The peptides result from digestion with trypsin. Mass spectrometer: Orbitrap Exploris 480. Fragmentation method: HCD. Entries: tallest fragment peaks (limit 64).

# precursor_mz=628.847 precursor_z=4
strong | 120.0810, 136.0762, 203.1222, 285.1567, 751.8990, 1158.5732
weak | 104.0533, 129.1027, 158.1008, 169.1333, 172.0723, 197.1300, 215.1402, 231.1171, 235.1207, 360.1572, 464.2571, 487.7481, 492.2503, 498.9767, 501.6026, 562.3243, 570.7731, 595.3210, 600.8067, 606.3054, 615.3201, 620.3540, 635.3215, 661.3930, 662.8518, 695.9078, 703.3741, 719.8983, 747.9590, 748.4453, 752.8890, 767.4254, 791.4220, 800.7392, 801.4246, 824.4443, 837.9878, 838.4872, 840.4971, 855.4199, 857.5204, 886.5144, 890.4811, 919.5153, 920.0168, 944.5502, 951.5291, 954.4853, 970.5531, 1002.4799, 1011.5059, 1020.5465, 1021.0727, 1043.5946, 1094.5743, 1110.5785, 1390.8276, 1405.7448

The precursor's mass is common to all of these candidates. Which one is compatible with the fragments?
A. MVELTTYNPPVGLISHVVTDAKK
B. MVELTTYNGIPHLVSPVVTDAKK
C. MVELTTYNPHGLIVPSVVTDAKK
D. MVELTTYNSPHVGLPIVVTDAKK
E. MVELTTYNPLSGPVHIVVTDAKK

B, i.e. MVELTTYNGIPHLVSPVVTDAKK. The b and y ion matches total 7 for A, 12 for B, 9 for C, 7 for D and 7 for E.

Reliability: 0.99
Matched peaks: imm(Y) = 136.0762, a2 = 203.1222, int(NGI) = 285.1567, y1-H2O = 129.1027, y13 2+ = 695.9078, imm(M) = 104.0533, b2 = 231.1171, y6 = 661.3930, b3 = 360.1572, b21-H2O 2+ = 1110.5785, y17 2+ M+1 = 920.0168, y9 = 944.5502, y16 2+ M+1 = 838.4872, y13 = 1390.8276, y5 = 562.3243, y8 = 857.5204, y17 2+ = 919.5153, y16 2+ = 837.9878, y8-NH3 = 840.4971, y19 2+ = 1020.5465, y9-NH3 2+ = 464.2571, y10 = 1043.5946